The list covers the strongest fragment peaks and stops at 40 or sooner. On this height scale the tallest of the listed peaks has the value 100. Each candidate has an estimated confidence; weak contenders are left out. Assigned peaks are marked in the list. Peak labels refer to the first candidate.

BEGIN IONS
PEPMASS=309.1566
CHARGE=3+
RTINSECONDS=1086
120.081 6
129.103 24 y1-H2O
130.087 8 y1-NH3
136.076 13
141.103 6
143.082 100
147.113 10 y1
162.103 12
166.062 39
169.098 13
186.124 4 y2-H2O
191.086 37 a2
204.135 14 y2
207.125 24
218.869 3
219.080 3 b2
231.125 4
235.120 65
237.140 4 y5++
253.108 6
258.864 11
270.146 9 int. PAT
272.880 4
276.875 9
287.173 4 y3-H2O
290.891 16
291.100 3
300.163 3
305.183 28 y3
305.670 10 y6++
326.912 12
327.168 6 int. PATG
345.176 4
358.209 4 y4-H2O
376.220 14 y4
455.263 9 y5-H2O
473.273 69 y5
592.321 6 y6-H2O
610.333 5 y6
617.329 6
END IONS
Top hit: SMPHPATGK, probability 0.99
Intensity explained: 43% | Protein: Treacle protein (TCOF1, Q13428) | Residues: 138-146 | Organism: Homo sapiens | Measured neutral mass: 924.448 Da

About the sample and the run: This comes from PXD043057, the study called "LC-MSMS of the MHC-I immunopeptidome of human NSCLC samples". Sample species: Homo sapiens. Conditions of this sample: material: lung tumor tissue; clinical group: non-small cell lung carcinoma; extract: MHC class I immunoprecipitation (W6/32), eluted peptides. Sample preparation did not include digestion with a protease. Measurements were performed with orbitrap as the instrument.